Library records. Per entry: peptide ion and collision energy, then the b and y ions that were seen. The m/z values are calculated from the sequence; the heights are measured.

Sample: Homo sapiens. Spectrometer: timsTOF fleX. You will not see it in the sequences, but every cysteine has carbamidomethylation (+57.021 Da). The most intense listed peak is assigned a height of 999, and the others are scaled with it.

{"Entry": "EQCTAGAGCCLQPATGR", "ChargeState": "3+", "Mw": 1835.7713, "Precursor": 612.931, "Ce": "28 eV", "peaks": [[258.108, 198, "b2"], [315.172, 263, "y6^2"], [333.188, 183, "y3"], [404.225, 187, "y4"], [451.729, 333, "y8^2"], [501.278, 999, "y5"], [519.187, 198, "b4"], [560.255, 260, "y10^2"], [590.224, 132, "b5"], [624.285, 176, "y12^2"], [629.337, 402, "y6"], [647.245, 128, "b6"], [659.803, 267, "y13^2"], [710.327, 209, "y14^2"], [718.282, 223, "b7"], [742.421, 322, "y7"], [775.304, 351, "b8"], [790.342, 355, "y15^2"], [902.451, 132, "y8"], [935.335, 33, "b9"], [1095.365, 249, "b10"], [1119.503, 135, "y10"], [1208.449, 132, "b11"]]}

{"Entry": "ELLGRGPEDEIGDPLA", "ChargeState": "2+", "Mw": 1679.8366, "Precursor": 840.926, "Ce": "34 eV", "peaks": [[243.134, 808, "b2"], [300.192, 999, "y3"], [415.219, 500, "y4"], [472.240, 514, "y5"], [569.341, 529, "b5"], [585.324, 147, "y6"], [626.362, 720, "b6"], [829.394, 147, "y8"], [852.457, 426, "b8"], [967.484, 676, "b9"], [1096.527, 382, "b10"], [1112.511, 808, "y11"], [1209.611, 867, "b11"], [1325.633, 147, "y13"], [1381.659, 543, "b13"]]}

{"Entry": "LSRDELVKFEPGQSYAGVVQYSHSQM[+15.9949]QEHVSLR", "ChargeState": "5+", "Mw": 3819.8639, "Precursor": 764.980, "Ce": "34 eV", "peaks": [[474.303, 90, "y4"], [544.809, 709, "b9^2"], [601.294, 529, "b5"], [609.330, 729, "b10^2"], [611.362, 110, "y5"], [684.328, 460, "y11^2"], [686.367, 699, "b12^2"], [714.378, 999, "b6"], [727.844, 819, "y12^2"], [793.912, 310, "b14^2"], [809.376, 470, "y13^2"], [813.446, 549, "b7"], [873.405, 599, "y14^2"], [875.444, 589, "b15^2"], [922.939, 759, "y15^2"], [939.473, 699, "b17^2"], [941.541, 719, "b8"], [989.007, 629, "b18^2"], [1000.984, 579, "y17^2"], [1036.503, 559, "y18^2"], [1038.542, 669, "b19^2"], [1088.610, 769, "b9"], [1143.557, 290, "y9"], [1161.550, 440, "y20^2"], [1217.652, 120, "b10"], [1227.619, 460, "b22^2"]]}

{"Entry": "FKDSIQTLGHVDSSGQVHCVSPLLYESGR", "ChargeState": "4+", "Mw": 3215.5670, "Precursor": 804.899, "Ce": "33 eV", "peaks": [[391.198, 230, "b3"], [591.314, 666, "b5"], [611.278, 723, "y5"], [613.830, 999, "b11^2"], [837.446, 609, "y7"], [900.450, 792, "b17^2"], [995.968, 574, "y18^2"], [1021.531, 276, "y9"], [1120.600, 494, "y10"]]}

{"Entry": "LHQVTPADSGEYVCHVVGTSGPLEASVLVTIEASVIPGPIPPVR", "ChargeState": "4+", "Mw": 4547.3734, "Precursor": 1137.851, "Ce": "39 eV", "peaks": [[468.293, 630, "y4"], [735.451, 999, "y7"], [832.504, 907, "y8"], [945.588, 430, "y9"], [1202.726, 584, "y12"]]}

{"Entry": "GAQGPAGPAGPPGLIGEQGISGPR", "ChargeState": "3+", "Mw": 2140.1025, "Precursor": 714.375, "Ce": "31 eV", "peaks": [[272.172, 315, "y2"], [329.193, 451, "y3"], [416.225, 593, "y4"], [450.730, 999, "y9^2"], [482.236, 526, "b6"], [507.272, 466, "y10^2"], [529.309, 165, "y5"], [539.257, 233, "b7"], [586.331, 661, "y6"], [636.310, 421, "b8"], [640.852, 954, "y13^2"], [689.378, 533, "y14^2"], [707.347, 173, "b9"], [714.389, 315, "y7"], [717.889, 353, "y15^2"], [764.369, 330, "b10"], [801.934, 428, "y17^2"], [830.444, 278, "y18^2"], [843.432, 376, "y8"], [861.421, 203, "b11"], [900.453, 969, "y9"], [914.489, 488, "y20^2"], [943.000, 143, "y21^2"], [1013.537, 346, "y10"], [1015.496, 398, "b13"], [1126.621, 293, "y11"], [1128.580, 639, "b14"], [1183.643, 436, "y12"], [1241.664, 165, "b15"], [1280.696, 376, "y13"]]}

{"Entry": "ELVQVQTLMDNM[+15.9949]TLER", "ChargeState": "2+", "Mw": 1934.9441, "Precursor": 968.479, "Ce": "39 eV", "peaks": [[798.436, 793, "b7"], [894.399, 999, "y7"], [911.520, 666, "b8"], [1138.523, 428, "y9"], [1239.571, 571, "y10"], [1418.665, 539, "b12"]]}